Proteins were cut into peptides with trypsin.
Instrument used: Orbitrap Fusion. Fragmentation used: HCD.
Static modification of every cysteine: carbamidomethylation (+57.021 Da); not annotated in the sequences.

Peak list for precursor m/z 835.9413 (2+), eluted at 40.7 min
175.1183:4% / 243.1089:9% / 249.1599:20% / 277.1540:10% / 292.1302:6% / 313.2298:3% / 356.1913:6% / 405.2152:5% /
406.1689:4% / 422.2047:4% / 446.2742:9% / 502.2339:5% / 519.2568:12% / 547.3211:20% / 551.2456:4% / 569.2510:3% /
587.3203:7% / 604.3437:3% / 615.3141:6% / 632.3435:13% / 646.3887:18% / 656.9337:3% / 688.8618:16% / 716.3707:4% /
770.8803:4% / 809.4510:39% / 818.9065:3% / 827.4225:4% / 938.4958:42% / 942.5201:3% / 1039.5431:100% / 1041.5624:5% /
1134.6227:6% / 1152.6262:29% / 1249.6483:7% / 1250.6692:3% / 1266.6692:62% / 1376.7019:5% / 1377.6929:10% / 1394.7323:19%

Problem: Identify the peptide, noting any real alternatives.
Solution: LYQNLTEYVTSIAR
Confidence in the match: 0.99

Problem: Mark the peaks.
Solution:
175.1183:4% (y1) / 243.1089:9% (int(QN)) / 249.1599:20% (a2) / 277.1540:10% (b2) / 292.1302:6% (int(YQ)) / 313.2298:3% (n/a) / 356.1913:6% (int(QNL)) / 405.2152:5% (b3) /
406.1689:4% (n/a) / 422.2047:4% (n/a) / 446.2742:9% (y4) / 502.2339:5% (b4-NH3) / 519.2568:12% (b4) / 547.3211:20% (y5) / 551.2456:4% (n/a) / 569.2510:3% (n/a) /
587.3203:7% (n/a) / 604.3437:3% (a5) / 615.3141:6% (b5-NH3) / 632.3435:13% (b5) / 646.3887:18% (y6) / 656.9337:3% (n/a) / 688.8618:16% (y12-H2O²⁺) / 716.3707:4% (n/a) /
770.8803:4% (y13-NH3²⁺) / 809.4510:39% (y7) / 818.9065:3% (n/a) / 827.4225:4% (p-NH3²⁺) / 938.4958:42% (y8) / 942.5201:3% (n/a) / 1039.5431:100% (y9) / 1041.5624:5% (n/a) /
1134.6227:6% (y10-H2O) / 1152.6262:29% (y10) / 1249.6483:7% (y11-NH3) / 1250.6692:3% (n/a) / 1266.6692:62% (y11) / 1376.7019:5% (n/a) / 1377.6929:10% (y12-NH3) / 1394.7323:19% (y12)

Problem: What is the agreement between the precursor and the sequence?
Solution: The deviation from the calculated m/z of 835.9410 is +0.3 ppm.

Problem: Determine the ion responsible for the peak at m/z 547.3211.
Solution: That's y5 at m/z 547.3211, in other words the last 5 residues (TSIAR), charge 1+.